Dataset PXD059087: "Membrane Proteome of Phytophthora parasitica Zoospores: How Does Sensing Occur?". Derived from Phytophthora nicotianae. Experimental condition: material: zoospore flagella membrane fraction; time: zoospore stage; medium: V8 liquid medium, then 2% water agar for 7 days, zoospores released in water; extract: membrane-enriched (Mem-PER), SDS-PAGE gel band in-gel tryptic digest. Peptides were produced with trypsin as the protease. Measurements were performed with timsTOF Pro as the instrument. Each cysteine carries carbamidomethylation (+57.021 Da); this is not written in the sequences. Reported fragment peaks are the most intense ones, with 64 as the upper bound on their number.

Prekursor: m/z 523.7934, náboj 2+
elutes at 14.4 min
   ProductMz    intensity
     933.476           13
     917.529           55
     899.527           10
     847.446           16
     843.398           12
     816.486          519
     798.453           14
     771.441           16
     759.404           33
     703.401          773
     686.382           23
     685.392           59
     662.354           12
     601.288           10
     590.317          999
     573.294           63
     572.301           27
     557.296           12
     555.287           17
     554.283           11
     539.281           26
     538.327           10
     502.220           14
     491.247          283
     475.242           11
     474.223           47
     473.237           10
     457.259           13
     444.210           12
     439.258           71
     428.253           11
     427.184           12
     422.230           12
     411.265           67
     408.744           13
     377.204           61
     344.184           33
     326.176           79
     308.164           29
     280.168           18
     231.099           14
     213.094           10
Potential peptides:
- ETLIVNTEK: firm
PTMs: none; Calculated monoisotopic mass: 1045.5655 Da; Intensity explained: 89%; Cleavages seen: 6 of 8; Order not fixed by the main ion series: T7-K9
Identified fragments:
| m/z | ion |
|---|---|
| 231.099 | b2 |
| 326.176 | b3-H2O |
| 344.184 | b3 |
| 377.204 | y3 |
| 408.744 | y7++ |
| 428.253 | internal-IVNT |
| 439.258 | b4-H2O |
| 444.210 | internal-VNTE |
| 473.237 | y4-H2O |
| 474.223 | y4-NH3 |
| 491.247 | y4 |
| 538.327 | b5-H2O |
| 572.301 | y5-H2O |
| 573.294 | y5-NH3 |
| 590.317 | y5 |
| 685.392 | y6-H2O |
| 686.382 | y6-NH3 |
| 703.401 | y6 |
| 816.486 | y7 |
| 899.527 | y8-H2O |
| 917.529 | y8 |